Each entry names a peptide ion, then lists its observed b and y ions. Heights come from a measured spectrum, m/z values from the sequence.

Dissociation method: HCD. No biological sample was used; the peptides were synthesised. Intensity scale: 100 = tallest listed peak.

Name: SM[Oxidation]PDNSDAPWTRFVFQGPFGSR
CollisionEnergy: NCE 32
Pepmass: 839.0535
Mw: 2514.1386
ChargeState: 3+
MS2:
  Ion at 175.119, int. 4 "y1"
  Ion at 235.075, int. 24 "b2"
  Ion at 319.172, int. 1 "y3"
  Ion at 563.294, int. 4 "y5"
  Ion at 620.315, int. 9 "y6"
  Ion at 649.344, int. 3 "y11(2+)"
  Ion at 699.867, int. 3 "y12(2+)"
  Ion at 748.374, int. 5 "y7"
  Ion at 792.907, int. 3 "y13(2+)"
  Ion at 841.434, int. 33 "y14(2+)"
  Ion at 876.952, int. 67 "y15(2+)"
  Ion at 895.442, int. 7 "y8"
  Ion at 934.466, int. 13 "y16(2+)"
  Ion at 977.982, int. 12 "y17(2+)"
  Ion at 994.510, int. 2 "y9"
  Ion at 1035.003, int. 31 "y18(2+)"
  Ion at 1092.516, int. 19 "y19(2+)"
  Ion at 1098.994, int. 2 "b19(2+)"
  Ion at 1141.043, int. 100 "y20(2+)"

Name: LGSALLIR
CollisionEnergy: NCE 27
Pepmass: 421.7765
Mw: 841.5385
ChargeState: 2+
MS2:
  Ion at 171.113, int. 29 "b2"
  Ion at 175.119, int. 9 "y1"
  Ion at 257.689, int. 5 "y4(2+)"
  Ion at 258.145, int. 10 "b3"
  Ion at 288.203, int. 12 "y2"
  Ion at 293.208, int. 1 "y5(2+)"
  Ion at 329.182, int. 6 "b4"
  Ion at 336.724, int. 2 "y6(2+)"
  Ion at 401.287, int. 39 "y3"
  Ion at 442.266, int. 3 "b5"
  Ion at 514.371, int. 49 "y4"
  Ion at 555.350, int. 1 "b6"
  Ion at 585.408, int. 27 "y5"
  Ion at 668.434, int. 1 "b7"
  Ion at 672.440, int. 59 "y6"
  Ion at 729.462, int. 100 "y7"

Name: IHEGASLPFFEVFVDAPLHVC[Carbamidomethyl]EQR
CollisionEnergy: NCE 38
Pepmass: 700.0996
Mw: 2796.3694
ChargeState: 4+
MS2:
  Ion at 175.119, int. 17 "y1"
  Ion at 251.150, int. 40 "b2"
  Ion at 298.145, int. 2 "b6(2+)"
  Ion at 303.178, int. 42 "y2"
  Ion at 354.687, int. 4 "b7(2+)"
  Ion at 380.193, int. 21 "b3"
  Ion at 403.214, int. 20 "b8(2+)"
  Ion at 414.693, int. 62 "y6(2+)"
  Ion at 432.220, int. 8 "y3"
  Ion at 437.214, int. 6 "b4"
  Ion at 471.235, int. 11 "y7(2+)"
  Ion at 476.748, int. 7 "b9(2+)"
  Ion at 508.251, int. 26 "b5"
  Ion at 519.761, int. 77 "y8(2+)"
  Ion at 550.282, int. 7 "b10(2+)"
  Ion at 555.280, int. 66 "y9(2+)"
  Ion at 592.251, int. 53 "y4"
  Ion at 595.283, int. 44 "b6"
  Ion at 612.793, int. 42 "y10(2+)"
  Ion at 614.803, int. 6 "b11(2+)"
  Ion at 662.327, int. 38 "y11(2+)"
  Ion at 664.338, int. 3 "b12(2+)"
  Ion at 691.319, int. 64 "y5"
  Ion at 708.367, int. 100 "b7"
  Ion at 735.862, int. 40 "y12(2+)"
  Ion at 737.872, int. 2 "b13(2+)"
  Ion at 785.396, int. 10 "y13(2+)"
  Ion at 787.406, int. 2 "b14(2+)"
  Ion at 805.420, int. 4 "b8"
  Ion at 828.378, int. 55 "y6"
  Ion at 832.407, int. 2 "b22(3+)"
  Ion at 849.917, int. 5 "y14(2+)"
  Ion at 923.451, int. 3 "y15(2+)"
  Ion at 941.462, int. 20 "y7"
  Ion at 952.489, int. 40 "b9"
  Ion at 1038.515, int. 77 "y8"
  Ion at 1099.557, int. 8 "b10"
  Ion at 1109.552, int. 24 "y9"
  Ion at 1224.579, int. 31 "y10"
  Ion at 1228.600, int. 15 "b11"
  Ion at 1323.647, int. 10 "y11"
  Ion at 1327.668, int. 3 "b12"
  Ion at 1470.716, int. 6 "y12"

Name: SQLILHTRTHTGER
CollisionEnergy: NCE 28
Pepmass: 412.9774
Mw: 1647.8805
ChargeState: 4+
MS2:
  Ion at 175.119, int. 6 "y1"
  Ion at 181.095, int. 1 "y3(2+)"
  Ion at 216.098, int. 32 "b2"
  Ion at 231.619, int. 2 "y4(2+)"
  Ion at 300.148, int. 1 "y5(2+)"
  Ion at 304.162, int. 1 "y2"
  Ion at 329.182, int. 4 "b3"
  Ion at 350.672, int. 1 "y6(2+)"
  Ion at 361.183, int. 6 "y3"
  Ion at 365.520, int. 28 "y9(3+)"
  Ion at 403.215, int. 43 "y10(3+)"
  Ion at 428.723, int. 4 "y7(2+)"
  Ion at 430.242, int. 1 "b11(3+)"
  Ion at 440.909, int. 31 "y11(3+)"
  Ion at 442.266, int. 1 "b4"
  Ion at 462.231, int. 7 "y4"
  Ion at 478.604, int. 84 "y12(3+)"
  Ion at 479.247, int. 43 "y8(2+)"
  Ion at 521.290, int. 1 "y13(3+)"
  Ion at 547.776, int. 70 "y9(2+)"
  Ion at 599.290, int. 2 "y5"
  Ion at 604.318, int. 100 "y10(2+)"
  Ion at 660.860, int. 17 "y11(2+)"
  Ion at 700.337, int. 1 "y6"
  Ion at 717.402, int. 1 "y12(2+)"

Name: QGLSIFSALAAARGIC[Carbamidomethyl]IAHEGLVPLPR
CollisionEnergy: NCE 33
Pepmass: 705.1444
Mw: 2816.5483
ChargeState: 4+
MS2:
  Ion at 175.119, int. 7 "y1"
  Ion at 186.087, int. 34 "b2"
  Ion at 241.658, int. 3 "y4(2+)"
  Ion at 272.172, int. 11 "y2"
  Ion at 299.171, int. 41 "b3"
  Ion at 385.256, int. 2 "y3"
  Ion at 386.203, int. 6 "b4"
  Ion at 482.309, int. 78 "y4"
  Ion at 499.287, int. 1 "b5"
  Ion at 509.296, int. 43 "y9(2+)"
  Ion at 511.285, int. 1 "y14(3+)"
  Ion at 544.814, int. 9 "y10(2+)"
  Ion at 581.377, int. 28 "y5"
  Ion at 610.677, int. 2 "y17(3+)"
  Ion at 634.356, int. 5 "y18(3+)"
  Ion at 672.051, int. 7 "y19(3+)"
  Ion at 672.375, int. 13 "b14(2+)"
  Ion at 681.372, int. 3 "y12(2+)"
  Ion at 694.461, int. 11 "y6"
  Ion at 695.730, int. 15 "y20(3+)"
  Ion at 724.741, int. 42 "y21(3+)"
  Ion at 737.914, int. 1 "y13(2+)"
  Ion at 751.482, int. 82 "y7"
  Ion at 766.424, int. 3 "y14(2+)"
  Ion at 773.763, int. 100 "y22(3+)"
  Ion at 779.423, int. 1 "b23(3+)"
  Ion at 811.458, int. 17 "y23(3+)"
  Ion at 840.469, int. 21 "y24(3+)"
  Ion at 844.475, int. 3 "y15(2+)"
  Ion at 878.163, int. 5 "y25(3+)"
  Ion at 879.993, int. 5 "y16(2+)"
  Ion at 880.525, int. 60 "y8"
  Ion at 897.171, int. 4 "y26(3+)"
  Ion at 915.512, int. 12 "y17(2+)"
  Ion at 951.031, int. 27 "y18(2+)"
  Ion at 1007.573, int. 14 "y19(2+)"
  Ion at 1017.584, int. 22 "y9"
  Ion at 1043.091, int. 13 "y20(2+)"
  Ion at 1086.607, int. 23 "y21(2+)"
  Ion at 1088.621, int. 9 "y10"
  Ion at 1160.141, int. 15 "y22(2+)"
  Ion at 1201.705, int. 1 "y11"
  Ion at 1217.157, int. 2 "b24(2+)"
  Ion at 1260.199, int. 1 "y24(2+)"
  Ion at 1361.736, int. 1 "y12"

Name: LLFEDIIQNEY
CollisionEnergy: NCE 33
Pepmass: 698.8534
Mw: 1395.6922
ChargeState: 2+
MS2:
  Ion at 182.081, int. 94 "y1"
  Ion at 227.175, int. 87 "b2"
  Ion at 374.244, int. 21 "b3"
  Ion at 553.225, int. 23 "y4"
  Ion at 618.313, int. 100 "b5"
  Ion at 731.397, int. 83 "b6"
  Ion at 844.482, int. 29 "b7"

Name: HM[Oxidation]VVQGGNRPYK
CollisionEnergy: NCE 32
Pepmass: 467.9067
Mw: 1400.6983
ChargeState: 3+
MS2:
  Ion at 147.113, int. 30 "y1"
  Ion at 285.102, int. 38 "b2"
  Ion at 384.170, int. 38 "b3"
  Ion at 396.212, int. 17 "y7(2+)"
  Ion at 483.238, int. 50 "b4"
  Ion at 498.246, int. 16 "b9(2+)"
  Ion at 509.775, int. 22 "y9(2+)"
  Ion at 628.304, int. 17 "b11(2+)"
  Ion at 632.827, int. 17 "y11(2+)"
  Ion at 734.394, int. 20 "y6"
  Ion at 791.416, int. 100 "y7"
  Ion at 919.474, int. 25 "y8"